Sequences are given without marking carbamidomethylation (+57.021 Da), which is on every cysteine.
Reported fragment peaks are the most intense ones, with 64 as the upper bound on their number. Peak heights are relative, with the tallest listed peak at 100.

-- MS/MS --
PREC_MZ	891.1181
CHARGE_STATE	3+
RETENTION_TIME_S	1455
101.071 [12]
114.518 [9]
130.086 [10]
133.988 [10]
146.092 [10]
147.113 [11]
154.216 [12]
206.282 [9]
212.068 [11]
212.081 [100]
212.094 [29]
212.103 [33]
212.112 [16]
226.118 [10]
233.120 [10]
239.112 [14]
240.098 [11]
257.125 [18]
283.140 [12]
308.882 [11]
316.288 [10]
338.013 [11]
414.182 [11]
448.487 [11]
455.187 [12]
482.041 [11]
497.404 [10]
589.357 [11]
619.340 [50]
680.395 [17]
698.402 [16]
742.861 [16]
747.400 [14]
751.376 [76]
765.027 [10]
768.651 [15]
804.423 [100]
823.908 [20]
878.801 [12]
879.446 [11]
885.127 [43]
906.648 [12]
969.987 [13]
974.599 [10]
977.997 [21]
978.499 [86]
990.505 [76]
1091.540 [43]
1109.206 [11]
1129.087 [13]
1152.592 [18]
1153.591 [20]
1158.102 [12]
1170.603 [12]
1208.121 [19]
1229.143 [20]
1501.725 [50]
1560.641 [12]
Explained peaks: y1 +K (147.113) | y6 (619.340) | y7 +Q (747.400) | y8 +G (804.423) | y9 +W (990.505) | y10 +T (1091.540) | y14 (1501.725) | y14^2 (751.376) | b10 (1170.603) | y1-17 (130.086) | y14-17^2 (742.861) | b2-18 (240.098) | b10-18 (1152.592) | b10-17 (1153.591) | a1 (101.071) | precursor-18^3 (885.127) | internal-PAN (283.140)
Top hit: QEGRLTVKQ[Deamidated]EPANQTWGQGSSLQK
Confidence: fair
Close rivals: Q[Deamidated]EGRLTVKQEPANQTWGQGSSLQK - speculative
The peaks do not settle the modification site.
Protein match: Zinc finger protein with KRAB and SCAN domains 7 (ZKSCAN7, Q9P0L1) | Position in protein: 21-44

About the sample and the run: The analysed material came from Homo sapiens. Deep site-specific mapping of SUMO2/3 acceptor lysines in human U2OS cells using a lysine-deficient (K0) SUMO enrichment strategy, with analysis of co-modification by phosphorylation and other PTMs. Replicate preparations in several series were analysed both unfractionated and as peptide fractions. Conditions of this sample: strain: U2OS; material: cells; method: Q Exactive HF; fraction: F5. The digestion used trypsin. Fragmentation was carried out by HCD.